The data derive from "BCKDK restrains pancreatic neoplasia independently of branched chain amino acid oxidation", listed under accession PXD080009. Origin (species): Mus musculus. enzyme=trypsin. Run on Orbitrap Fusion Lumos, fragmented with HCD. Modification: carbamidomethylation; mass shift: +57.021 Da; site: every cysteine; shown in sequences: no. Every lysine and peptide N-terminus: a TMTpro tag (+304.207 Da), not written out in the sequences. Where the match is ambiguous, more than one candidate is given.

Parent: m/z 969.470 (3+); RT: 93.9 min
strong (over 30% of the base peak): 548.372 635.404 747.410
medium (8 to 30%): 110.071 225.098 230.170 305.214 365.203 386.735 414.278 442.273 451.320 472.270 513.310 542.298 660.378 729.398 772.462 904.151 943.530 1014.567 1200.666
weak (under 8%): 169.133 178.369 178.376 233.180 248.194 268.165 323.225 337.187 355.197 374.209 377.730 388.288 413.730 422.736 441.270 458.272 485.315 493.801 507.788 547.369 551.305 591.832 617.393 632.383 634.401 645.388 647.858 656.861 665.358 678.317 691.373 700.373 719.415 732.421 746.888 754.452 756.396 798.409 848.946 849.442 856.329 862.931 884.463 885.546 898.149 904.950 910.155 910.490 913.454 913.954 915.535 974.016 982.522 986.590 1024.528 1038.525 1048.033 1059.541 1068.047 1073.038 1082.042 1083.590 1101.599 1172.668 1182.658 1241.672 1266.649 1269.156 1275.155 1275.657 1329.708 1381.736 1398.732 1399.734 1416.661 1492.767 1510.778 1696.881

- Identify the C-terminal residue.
  The residue is lysine (K).

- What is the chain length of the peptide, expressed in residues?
  It has 21 residues.

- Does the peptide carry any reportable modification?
  Yes. Modification(s): phosphorylation on S11 and phosphorylation on S13.

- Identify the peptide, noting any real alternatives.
  HAFSPVASVES[+79.9663]AS[+79.9663]GETLHSPK
How sure: 0.99

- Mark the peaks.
    451.320 y_1
  548.372 y_2
  635.404 y_3
  772.462 y_4
  386.735 y_4^2+
  885.546 y_5
  986.590 y_6
  493.801 y_6^2+
  1172.668 y_8
  442.273 b_1
  513.310 b_2
  660.378 b_3
  747.410 b_4
  374.209 b_4^2+
  422.736 b_5^2+
  943.530 b_6
  472.270 b_6^2+
  1014.567 b_7
  507.788 b_7^2+
  1101.599 b_8
  551.305 b_8^2+
  1200.666 b_9
  1329.708 b_10
  665.358 b_10^2+
  617.393 y_3-H2O
  754.452 y_4-H2O
  377.730 y_4-H2O^2+
  1241.672 y_9-H3PO4
  656.861 y_10-H3PO4^2+
  729.398 b_4-H2O
  365.203 b_4-H2O^2+
  413.730 b_5-H2O^2+
  1083.590 b_8-H2O
  542.298 b_8-H2O^2+
  1182.658 b_9-H2O
  591.832 b_9-H2O^2+
  1398.732 b_11-H3PO4
  414.278 a_1
  485.315 a_2
  632.383 a_3
  719.415 a_4
  915.535 a_6
  225.098 HS internal
  268.165 PVA internal
  355.197 SPVA internal
  110.071 imm(H)
  305.214 cleaved tag
  1399.734 b_11-H3PO4 isotope

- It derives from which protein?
  Alpha-2-HS-glycoprotein (Ahsg, P29699), residues 302 to 322.